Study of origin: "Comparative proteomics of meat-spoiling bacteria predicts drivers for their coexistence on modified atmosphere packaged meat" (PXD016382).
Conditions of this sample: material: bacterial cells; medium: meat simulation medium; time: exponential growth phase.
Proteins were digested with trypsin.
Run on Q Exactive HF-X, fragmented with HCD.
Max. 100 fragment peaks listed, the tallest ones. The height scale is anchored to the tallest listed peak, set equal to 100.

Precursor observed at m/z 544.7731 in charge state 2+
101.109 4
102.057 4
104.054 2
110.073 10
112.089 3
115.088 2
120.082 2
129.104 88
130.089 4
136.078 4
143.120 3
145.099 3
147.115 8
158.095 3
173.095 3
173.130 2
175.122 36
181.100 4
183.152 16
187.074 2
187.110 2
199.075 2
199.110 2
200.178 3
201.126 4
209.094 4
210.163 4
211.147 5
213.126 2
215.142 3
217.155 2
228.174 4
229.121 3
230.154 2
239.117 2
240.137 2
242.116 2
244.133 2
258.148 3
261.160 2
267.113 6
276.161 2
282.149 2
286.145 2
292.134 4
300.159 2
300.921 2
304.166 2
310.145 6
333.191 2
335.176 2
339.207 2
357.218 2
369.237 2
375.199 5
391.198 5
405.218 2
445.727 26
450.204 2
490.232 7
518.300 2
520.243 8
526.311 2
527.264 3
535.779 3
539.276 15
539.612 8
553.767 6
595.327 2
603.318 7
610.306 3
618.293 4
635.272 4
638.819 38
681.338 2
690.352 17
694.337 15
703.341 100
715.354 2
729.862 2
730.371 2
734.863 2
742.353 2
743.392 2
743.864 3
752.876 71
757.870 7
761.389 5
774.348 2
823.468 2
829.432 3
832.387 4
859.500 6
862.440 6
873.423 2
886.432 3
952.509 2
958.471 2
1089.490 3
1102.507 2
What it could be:
* EPTASLDAER	very likely, 90%
Modified residues: none; Mass error: +15.7 ppm; Intensity explained: 14%; Cleavages seen: 7 of 9; Protein match: ABC transporter ATP-binding protein (BTBSAS_10224, A0A1D2KCC4); Position in protein: 167-176; Protein's organism: Brochothrix thermosphacta; Termini: one end was not made by the enzyme; Residues the ladder does not order: E1-P2, D7-A8
Fragment annotation:
175.122	y(1)+
304.166	y(2)+
490.232	y(4)+
603.318	y(5)+
690.352	y(6)+
761.389	y(7)+
862.440	y(8)+
158.095	y(1)-NH3+
209.094	b(2)-H2O+
310.145	b(3)-H2O+
102.057	a(1)+
199.110	a(2)+
300.159	a(3)+
112.089	R-NH3 immonium